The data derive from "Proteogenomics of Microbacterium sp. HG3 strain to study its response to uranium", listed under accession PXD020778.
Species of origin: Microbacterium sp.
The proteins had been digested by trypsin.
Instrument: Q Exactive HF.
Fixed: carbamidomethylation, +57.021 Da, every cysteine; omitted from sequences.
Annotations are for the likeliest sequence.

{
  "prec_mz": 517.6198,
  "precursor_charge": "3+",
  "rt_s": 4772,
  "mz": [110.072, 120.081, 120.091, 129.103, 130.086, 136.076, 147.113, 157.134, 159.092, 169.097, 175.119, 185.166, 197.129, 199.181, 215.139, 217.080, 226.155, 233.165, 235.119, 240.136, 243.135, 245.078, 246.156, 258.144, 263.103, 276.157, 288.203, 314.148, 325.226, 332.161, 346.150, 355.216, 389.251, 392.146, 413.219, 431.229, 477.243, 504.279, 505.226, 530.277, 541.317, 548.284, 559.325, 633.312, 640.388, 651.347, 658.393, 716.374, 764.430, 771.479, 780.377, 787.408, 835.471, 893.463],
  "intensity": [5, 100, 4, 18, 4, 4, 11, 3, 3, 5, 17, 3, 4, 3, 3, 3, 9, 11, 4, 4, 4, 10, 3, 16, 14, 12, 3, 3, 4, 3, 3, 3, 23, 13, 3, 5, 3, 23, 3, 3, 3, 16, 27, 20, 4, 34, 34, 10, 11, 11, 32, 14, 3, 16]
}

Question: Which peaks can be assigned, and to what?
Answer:
175.119: y1
288.203: y2
389.251: y3
504.279: y4
651.347: y5
764.430: y6
835.471: y7
235.119: b2
477.243: b4
548.284: b5
716.374: b7
787.408: b8
346.150: b3-H2O
530.277: b5-H2O
169.097: int. AP
197.129: int. TL-H2O
215.139: int. TL
217.080: int. DT
240.136: int. APA
243.135: int. EL
263.103: int. FD
110.072: immonium H
120.081: immonium F

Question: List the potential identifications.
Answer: HPELAPAALFDTLR (90%)
Looks chimeric with: KPFSVVLFDEIEK (3+, m/z 517.62): y1 147.113, b2 226.155, y2 276.157, b5 559.325, y5 633.312, b6 658.393, b7 771.479, y6 780.377, y7 893.463